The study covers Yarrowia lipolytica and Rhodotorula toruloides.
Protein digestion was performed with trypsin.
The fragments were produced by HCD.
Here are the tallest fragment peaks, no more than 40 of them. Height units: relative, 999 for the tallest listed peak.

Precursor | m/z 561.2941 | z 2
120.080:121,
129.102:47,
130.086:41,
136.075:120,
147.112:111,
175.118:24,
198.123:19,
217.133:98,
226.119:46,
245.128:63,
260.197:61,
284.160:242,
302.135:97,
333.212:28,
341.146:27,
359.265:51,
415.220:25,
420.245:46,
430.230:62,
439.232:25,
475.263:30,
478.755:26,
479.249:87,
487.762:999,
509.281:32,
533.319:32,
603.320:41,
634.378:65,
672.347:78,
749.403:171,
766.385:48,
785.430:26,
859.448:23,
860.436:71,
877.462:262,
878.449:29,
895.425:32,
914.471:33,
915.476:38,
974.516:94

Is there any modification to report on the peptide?
No modifications to list.

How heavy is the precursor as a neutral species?
Neutral mass = 2 × (m/z − 1.00728) = 1120.574 Da.

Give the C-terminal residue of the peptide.
Residue: lysine (K).

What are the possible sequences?
FPQDTLSSVK (confidence 0.99)

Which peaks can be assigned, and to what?
487.762 [y9++] | 877.462 [y8] | 749.403 [y7] | 120.080 [immonium F] | 147.112 [y1] | 217.133 [a2] | 974.516 [y9] | 479.249 [y9-NH3++] | 860.436 [y8-NH3] | 634.378 [y6] | 245.128 [b2] | 430.230 [y8-H2O++] | 129.102 [y1-H2O] | 420.245 [y4] | 226.119 [internal PQ] | 130.086 [y1-NH3] | 333.212 [y3] | 341.146 [internal PQD] | 478.755 [y9-H2O++] | 439.232 [y8++] | 859.448 [y8-H2O] | 198.123 [internal PQ-CO]

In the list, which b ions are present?
b2.

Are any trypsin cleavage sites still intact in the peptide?
It has none.

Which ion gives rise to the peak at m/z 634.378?
m/z 634.378 = y6; the last 6 residues (TLSSVK), charge 1+.